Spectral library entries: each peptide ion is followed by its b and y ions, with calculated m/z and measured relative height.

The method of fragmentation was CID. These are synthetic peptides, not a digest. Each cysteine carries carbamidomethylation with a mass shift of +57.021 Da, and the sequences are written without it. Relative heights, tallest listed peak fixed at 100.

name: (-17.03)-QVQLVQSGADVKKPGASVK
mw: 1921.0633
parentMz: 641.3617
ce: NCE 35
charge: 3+
mz_array: [211.108, 339.166, 407.761, 452.250, 457.295, 514.809, 550.327, 551.319, 558.325, 578.838, 622.354, 686.420, 735.917, 766.409, 792.459, 814.515, 856.489, 913.583]
intensity_array: [2, 49, 1, 40, 6, 2, 3, 17, 6, 10, 42, 61, 100, 3, 45, 2, 1, 3]
assignment: ["b2", "b3", "y8++", "b4", "y9++", "y10++", "y11++", "b5", "y6", "y12++", "y13++", "y7", "y15++", "b7", "y16++", "y8", "y17++", "y9"]

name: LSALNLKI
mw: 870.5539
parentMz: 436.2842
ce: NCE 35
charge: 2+
mz_array: [132.102, 201.123, 260.197, 272.160, 336.226, 370.737, 373.281, 379.742, 385.245, 487.324, 499.287, 600.408, 612.372, 671.445, 740.466, 758.477]
intensity_array: [13, 38, 11, 3, 8, 32, 9, 15, 13, 25, 5, 23, 18, 100, 46, 33]
assignment: ["y1", "b2", "y2", "b3", "y6++", "b7++", "y3", "y7++", "b4", "y4", "b5", "y5", "b6", "y6", "b7", "y7"]

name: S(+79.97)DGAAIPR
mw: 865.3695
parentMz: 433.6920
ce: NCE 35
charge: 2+
mz_array: [272.172, 340.054, 385.256, 411.091, 456.293, 482.128, 595.212]
intensity_array: [9, 1, 100, 5, 7, 3, 3]
assignment: ["y2", "b3", "y3", "b4", "y4", "b5", "b6"]

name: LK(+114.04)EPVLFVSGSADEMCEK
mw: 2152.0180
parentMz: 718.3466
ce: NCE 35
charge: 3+
mz_array: [243.140, 276.155, 284.117, 291.666, 341.200, 348.638, 356.229, 397.742, 406.152, 436.186, 441.670, 471.276, 485.272, 513.697, 520.811, 557.213, 564.327, 567.227, 582.325, 592.837, 606.747, 636.353, 671.872, 680.281, 681.393, 696.269, 729.385, 736.823, 786.358, 793.907, 794.477, 811.296, 859.427, 882.333, 899.405, 939.442, 941.545, 969.365, 1003.964, 1020.474, 1026.387, 1040.614, 1113.419, 1127.646, 1184.667, 1212.487, 1271.699, 1342.737, 1359.556, 1472.640]
intensity_array: [10, 10, 20, 2, 5, 7, 21, 9, 6, 61, 10, 76, 25, 11, 64, 49, 95, 43, 22, 23, 34, 64, 80, 60, 56, 91, 12, 17, 42, 38, 86, 100, 82, 52, 26, 42, 69, 44, 46, 14, 59, 28, 42, 6, 3, 3, 4, 2, 2, 1]
assignment: ["b3++", "y2", "y4++", "b4++", "b5++", "y5++", "b2", "b6++", "y6++", "y3", "y7++", "b7++", "b3", "y9++", "b8++", "y10++", "b9++", "y4", "b4", "b10++", "y11++", "b11++", "b12++", "y12++", "b5", "y5", "b13++", "y13++", "y14++", "b14++", "b6", "y6", "b15++", "y7", "y16++", "b16++", "b7", "y8", "b17++", "y17++", "y9", "b8", "y10", "b9", "b10", "y11", "b11", "b12", "y12", "y13"]

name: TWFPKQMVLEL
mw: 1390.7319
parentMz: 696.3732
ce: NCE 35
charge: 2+
mz_array: [261.145, 288.134, 374.229, 435.203, 460.228, 473.297, 509.763, 532.255, 552.810, 566.305, 604.337, 630.826, 645.849, 660.350, 788.409, 860.491, 919.449, 957.544, 1018.518, 1104.612, 1131.602, 1260.645]
intensity_array: [4, 16, 4, 10, 2, 2, 5, 3, 15, 8, 4, 100, 1, 7, 2, 2, 4, 22, 12, 17, 19, 2]
assignment: ["y2", "b2", "y3", "b3", "b7++", "y4", "b8++", "b4", "y9++", "b9++", "y5", "b10++", "y10++", "b5", "b6", "y7", "b7", "y8", "b8", "y9", "b9", "b10"]

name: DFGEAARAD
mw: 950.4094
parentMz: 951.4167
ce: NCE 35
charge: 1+
mz_array: [503.257, 591.241, 632.300, 689.321, 747.342, 818.379, 836.390]
intensity_array: [7, 2, 4, 3, 11, 18, 100]
assignment: ["y5", "b6", "y6", "y7", "b7", "b8", "y8"]

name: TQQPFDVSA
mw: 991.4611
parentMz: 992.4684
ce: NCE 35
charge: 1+
mz_array: [358.172, 602.293, 635.304, 717.320, 763.362, 816.389, 903.421]
intensity_array: [2, 4, 57, 8, 20, 100, 25]
assignment: ["b3", "b5", "y6", "b6", "y7", "b7", "b8"]

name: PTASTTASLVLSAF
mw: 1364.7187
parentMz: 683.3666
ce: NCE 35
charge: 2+
mz_array: [237.123, 324.155, 437.239, 458.225, 536.308, 630.309, 649.392, 717.341, 736.424, 807.461, 830.425, 908.509, 929.494, 1042.578, 1129.610, 1200.647]
intensity_array: [10, 19, 48, 10, 71, 48, 33, 14, 29, 76, 43, 10, 100, 67, 14, 10]
assignment: ["y2", "y3", "y4", "b5", "y5", "b7", "y6", "b8", "y7", "y8", "b9", "y9", "b10", "b11", "b12", "b13"]

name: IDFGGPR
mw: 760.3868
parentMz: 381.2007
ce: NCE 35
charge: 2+
mz_array: [175.119, 229.118, 267.145, 272.172, 329.193, 386.215, 433.208, 533.283, 648.310]
intensity_array: [2, 51, 10, 1, 8, 16, 3, 100, 15]
assignment: ["y1", "b2", "y5++", "y2", "y3", "y4", "b4", "y5", "y6"]

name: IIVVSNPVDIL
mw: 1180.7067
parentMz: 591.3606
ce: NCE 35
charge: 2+
mz_array: [227.175, 245.186, 326.244, 360.213, 425.312, 459.281, 512.344, 556.334, 626.387, 670.377, 723.440, 757.409, 822.508, 856.477, 937.535, 955.546, 1050.619, 1068.630]
intensity_array: [12, 15, 12, 31, 23, 23, 100, 81, 38, 19, 4, 19, 38, 12, 73, 8, 42, 8]
assignment: ["b2", "y2", "b3", "y3", "b4", "y4", "b5", "y5", "b6", "y6", "b7", "y7", "b8", "y8", "b9", "y9", "b10", "y10"]

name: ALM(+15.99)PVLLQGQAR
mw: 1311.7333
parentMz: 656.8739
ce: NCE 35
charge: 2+
mz_array: [246.156, 332.164, 374.215, 431.236, 491.296, 528.285, 559.295, 564.813, 621.355, 641.369, 672.379, 754.453, 785.463, 882.512, 884.531, 939.533, 981.584, 1067.592, 1128.619, 1138.629]
intensity_array: [1, 14, 1, 12, 5, 7, 11, 42, 4, 16, 17, 9, 13, 9, 2, 2, 100, 3, 2, 2]
assignment: ["y2", "b3", "y3", "y4", "y9++", "b5", "y5", "y10++", "y11++", "b6", "y6", "b7", "y7", "b8", "y8", "b9", "y9", "b10", "y10", "b11"]